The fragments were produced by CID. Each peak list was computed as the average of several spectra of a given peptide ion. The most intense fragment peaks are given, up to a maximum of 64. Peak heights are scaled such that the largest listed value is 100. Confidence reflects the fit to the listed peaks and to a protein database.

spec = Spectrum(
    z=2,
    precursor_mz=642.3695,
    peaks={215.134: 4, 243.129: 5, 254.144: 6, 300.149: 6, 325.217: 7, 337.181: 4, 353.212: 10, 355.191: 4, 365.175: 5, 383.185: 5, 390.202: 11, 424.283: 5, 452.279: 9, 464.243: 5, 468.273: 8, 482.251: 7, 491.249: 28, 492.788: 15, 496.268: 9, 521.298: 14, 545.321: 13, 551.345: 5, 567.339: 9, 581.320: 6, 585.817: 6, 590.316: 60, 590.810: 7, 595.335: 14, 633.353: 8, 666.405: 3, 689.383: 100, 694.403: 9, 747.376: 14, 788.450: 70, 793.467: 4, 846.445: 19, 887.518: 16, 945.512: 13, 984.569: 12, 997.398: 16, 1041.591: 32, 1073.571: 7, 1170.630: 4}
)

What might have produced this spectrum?
LEGPVVVVTGASR
How sure: high

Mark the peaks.
m/z 215.134: a2
m/z 243.129: b2
m/z 254.144: int(GPV)
m/z 300.149: b3
m/z 353.212: int(GPVV)
m/z 383.185: int(EGPV)
m/z 390.202: y4
m/z 468.273: a5
m/z 491.249: y5
m/z 492.788: y10++
m/z 496.268: b5
m/z 521.298: y11++
m/z 567.339: a6
m/z 585.817: y12++
m/z 590.316: y6
m/z 595.335: b6
m/z 633.353: precursor-H2O++
m/z 666.405: a7
m/z 689.383: y7
m/z 694.403: b7
m/z 788.450: y8
m/z 793.467: b8
m/z 887.518: y9
m/z 984.569: y10
m/z 1041.591: y11
m/z 1170.630: y12

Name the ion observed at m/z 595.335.
m/z 595.335 is identified as b6, representing the first 6 residues (LEGPVV), charge 1+.

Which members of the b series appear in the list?
b2, b3, b5, b6, b7 and b8.